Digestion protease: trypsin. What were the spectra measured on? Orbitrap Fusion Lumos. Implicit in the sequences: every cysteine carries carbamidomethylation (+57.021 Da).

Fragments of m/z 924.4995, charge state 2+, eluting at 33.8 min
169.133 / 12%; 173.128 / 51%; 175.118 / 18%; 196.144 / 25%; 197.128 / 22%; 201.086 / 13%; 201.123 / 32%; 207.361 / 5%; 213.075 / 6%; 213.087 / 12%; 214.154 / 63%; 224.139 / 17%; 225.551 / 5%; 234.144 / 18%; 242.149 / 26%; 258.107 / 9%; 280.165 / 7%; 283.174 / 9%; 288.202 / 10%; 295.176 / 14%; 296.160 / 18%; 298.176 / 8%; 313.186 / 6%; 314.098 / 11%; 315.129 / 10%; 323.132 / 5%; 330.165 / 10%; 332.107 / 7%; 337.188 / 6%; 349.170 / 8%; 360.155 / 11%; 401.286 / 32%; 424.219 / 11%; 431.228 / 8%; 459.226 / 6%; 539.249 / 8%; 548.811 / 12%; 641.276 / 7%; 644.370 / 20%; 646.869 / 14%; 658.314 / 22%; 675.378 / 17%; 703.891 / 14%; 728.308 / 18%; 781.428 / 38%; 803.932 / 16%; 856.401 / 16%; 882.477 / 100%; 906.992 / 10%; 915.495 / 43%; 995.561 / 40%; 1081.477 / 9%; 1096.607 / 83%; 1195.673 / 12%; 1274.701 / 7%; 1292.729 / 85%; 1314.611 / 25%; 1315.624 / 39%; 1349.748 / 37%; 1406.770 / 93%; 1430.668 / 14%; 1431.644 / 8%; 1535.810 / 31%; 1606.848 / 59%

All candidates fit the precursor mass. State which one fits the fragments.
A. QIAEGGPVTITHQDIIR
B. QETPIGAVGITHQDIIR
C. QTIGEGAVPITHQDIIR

Final answer: A, QIAEGGPVTITHQDIIR. b and y ions matched to peaks: 21 for A, 8 for B and 7 for C.

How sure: 0.99
Assigned peaks: 175.118 -> y1 | 288.202 -> y2 | 401.286 -> y3 | 644.370 -> y5 | 781.428 -> y6 | 882.477 -> y7 | 995.561 -> y8 | 1096.607 -> y9 | 548.811 -> y9++ | 1195.673 -> y10 | 1292.729 -> y11 | 646.869 -> y11++ | 1349.748 -> y12 | 675.378 -> y12++ | 1406.770 -> y13 | 703.891 -> y13++ | 1535.810 -> y14 | 1606.848 -> y15 | 803.932 -> y15++ | 242.149 -> b2 | 313.186 -> b3 | 224.139 -> b2-H2O | 295.176 -> b3-H2O | 296.160 -> b3-NH3 | 424.219 -> b4-H2O | 539.249 -> b6-NH3 | 214.154 -> a2 | 915.495 -> precursor-H2O++ | 169.133 -> internal-PV-CO | 197.128 -> internal-PV | 201.086 -> internal-AE | 258.107 -> internal-AEG | 280.165 -> internal-PVT-H2O | 298.176 -> internal-PVT | 315.129 -> internal-AEGG
Likely also present: SLESDPDFVKSYEDSK (2+, m/z 923.42): 201.123 -> b2 | 234.144 -> y2 | 330.165 -> b3 | 349.170 -> y3 | 641.276 -> y5 | 728.308 -> y6 | 856.401 -> y7 | 1314.611 -> y11